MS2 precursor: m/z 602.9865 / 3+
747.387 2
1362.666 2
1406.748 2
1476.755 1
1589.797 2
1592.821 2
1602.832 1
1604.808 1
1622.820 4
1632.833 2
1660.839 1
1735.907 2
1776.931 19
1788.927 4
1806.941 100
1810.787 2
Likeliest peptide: ALESPERPFLAILGGAK + a potassium ion in place of a proton (+37.956 Da) (site open)
Est. probability: 0.40
Peak identities: 1406.748 (y13); 747.387 (y14++); 1622.820 (y15); 1735.907 (y16); 1362.666 (b12); 1589.797 (b15); 1660.839 (b16); 1476.755 (y14-NH3); 1604.808 (y15-H2O); 1632.833 (a16); 1806.941 (p)

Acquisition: Organism of origin: Homo sapiens. The sample: strain: Caco-2; material: cells. The digesting enzyme was trypsin. The data come from Q Exactive. Note that fragments of known charge are reported as if singly charged.